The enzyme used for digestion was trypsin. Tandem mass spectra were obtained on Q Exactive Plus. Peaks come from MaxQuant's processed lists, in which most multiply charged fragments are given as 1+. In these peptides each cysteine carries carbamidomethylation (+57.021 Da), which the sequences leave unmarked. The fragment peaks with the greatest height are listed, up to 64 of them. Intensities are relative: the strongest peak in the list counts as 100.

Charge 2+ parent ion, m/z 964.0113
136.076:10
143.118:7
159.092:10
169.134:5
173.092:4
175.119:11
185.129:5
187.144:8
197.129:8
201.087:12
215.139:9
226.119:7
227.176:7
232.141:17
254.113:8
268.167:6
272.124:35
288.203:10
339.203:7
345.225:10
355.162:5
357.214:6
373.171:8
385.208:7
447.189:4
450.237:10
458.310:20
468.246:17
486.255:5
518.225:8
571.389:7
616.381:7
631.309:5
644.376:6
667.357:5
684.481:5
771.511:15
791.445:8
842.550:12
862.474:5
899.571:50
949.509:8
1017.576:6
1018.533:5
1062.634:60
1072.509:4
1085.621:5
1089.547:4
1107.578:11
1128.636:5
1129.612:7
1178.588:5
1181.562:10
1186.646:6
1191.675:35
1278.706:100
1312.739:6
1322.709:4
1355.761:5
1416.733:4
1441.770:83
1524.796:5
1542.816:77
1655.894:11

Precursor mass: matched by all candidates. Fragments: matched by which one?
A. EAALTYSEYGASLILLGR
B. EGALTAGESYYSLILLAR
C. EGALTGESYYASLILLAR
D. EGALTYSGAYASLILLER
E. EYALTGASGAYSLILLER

Answer A: EAALTYSEYGASLILLGR. b and y ions with a match: 19 for A, 1 for B, 1 for C, 1 for D and 1 for E.

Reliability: firm
What each peak is:
imm. Y	136.08
a2	173.09
y1	175.12
int(AL)	185.13
int(LT-CO)	187.14
int(LT-H2O)	197.13
b2	201.09
int(LT)	215.14
int(LI)	227.18
y2	232.14
b3-H2O	254.11
b3	272.12
y3	345.23
a4	357.21
b4	385.21
y4	458.31
b5-H2O	468.25
b5	486.26
y5	571.39
b6-H2O	631.31
y6	684.48
y7	771.51
y8	842.55
y9	899.57
y10	1062.63
y11	1191.68
y12	1278.71
y13	1441.77
y14-H2O	1524.80
y14	1542.82
y15	1655.89